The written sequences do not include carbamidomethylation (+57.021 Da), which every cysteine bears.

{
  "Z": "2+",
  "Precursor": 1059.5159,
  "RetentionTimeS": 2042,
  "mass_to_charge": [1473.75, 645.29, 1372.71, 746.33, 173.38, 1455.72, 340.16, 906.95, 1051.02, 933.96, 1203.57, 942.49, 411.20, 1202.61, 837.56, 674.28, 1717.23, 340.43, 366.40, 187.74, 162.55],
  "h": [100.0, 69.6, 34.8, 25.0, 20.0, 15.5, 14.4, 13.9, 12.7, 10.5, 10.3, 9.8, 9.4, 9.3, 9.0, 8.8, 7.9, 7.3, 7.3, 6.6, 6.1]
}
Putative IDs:
* KLAM(+15.99)LIEEEEGLTPNQASE 90%
Calculated monoisotopic mass: 2117.0198 Da
Intensity explained: 80%
Bonds covered: 5 of 18
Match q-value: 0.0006
Protein match: Anti-sigma factor RshA (rshA, A0A0D8FVJ3)
Precursor neutral mass: 2117.017 Da
Residues whose order the peaks leave open: K1-E10, G11-L12, P14-Q16, S18-E19
Peak identities: 645.29 is y6, 746.33 is y7, 1202.61 is b10, 1372.71 is b12, 1473.75 is b13, 906.95 is b16^2, 942.49 is b17^2, 1455.72 is b13-H2O, 933.96 is b17-NH3^2, 1051.02 is parent-NH3^2, 340.16 is internal-PNQ, 411.20 is internal-PNQA

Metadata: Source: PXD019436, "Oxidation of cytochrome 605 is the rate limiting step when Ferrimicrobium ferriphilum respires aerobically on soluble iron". Origin (species): Ferrimicrobium acidiphilum DSM 19497. Sample details: strain: DSM 19497; material: cells. Digestion protease: trypsin. Peptides were fragmented with HCD and the spectra were recorded on Orbitrap Fusion.